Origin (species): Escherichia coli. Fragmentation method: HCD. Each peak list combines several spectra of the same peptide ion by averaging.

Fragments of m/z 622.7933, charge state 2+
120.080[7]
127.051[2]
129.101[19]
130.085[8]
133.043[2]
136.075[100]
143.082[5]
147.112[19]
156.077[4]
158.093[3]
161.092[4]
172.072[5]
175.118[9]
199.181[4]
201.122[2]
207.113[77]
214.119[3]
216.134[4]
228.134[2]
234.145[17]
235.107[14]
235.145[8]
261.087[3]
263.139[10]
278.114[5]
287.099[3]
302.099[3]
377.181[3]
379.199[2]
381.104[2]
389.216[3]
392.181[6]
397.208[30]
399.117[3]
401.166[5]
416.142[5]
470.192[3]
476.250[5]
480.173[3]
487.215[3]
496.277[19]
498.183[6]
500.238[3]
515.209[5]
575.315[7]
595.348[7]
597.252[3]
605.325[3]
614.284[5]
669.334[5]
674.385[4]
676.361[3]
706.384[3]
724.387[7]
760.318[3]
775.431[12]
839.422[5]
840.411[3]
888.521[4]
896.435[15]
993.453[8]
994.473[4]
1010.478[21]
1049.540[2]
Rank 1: AYNGDEVVYSK
How sure: 99%
PTMs: none | Chemical formula: C55H81N13O20 | Monoisotopic mass: 1243.5721 Da | Share of listed intensity explained: 72% | Protein match: L-serine dehydratase 1 (sdaA, P16095) | Residues: 131-141 | Order taken from the database: A1-Y2
Assignments: 129.101 (y1-H2O) | 130.085 (y1-NH3) | 136.075 (Y immonium) | 147.112 (y1) | 172.072 (NG internal) | 207.113 (a2) | 216.134 (y2-H2O) | 234.145 (y2) | 235.107 (b2) | 235.145 (VY-CO internal) | 263.139 (VY internal) | 278.114 (YN internal) | 287.099 (NGD internal) | 302.099 (GDE internal) | 379.199 (y3-H2O) | 397.208 (y3) | 401.166 (GDEV internal) | 416.142 (NGDE internal) | 496.277 (y4) | 595.348 (y5) | 614.284 (parent-NH3++) | 724.387 (y6) | 839.422 (y7) | 896.435 (y8) | 1010.478 (y9)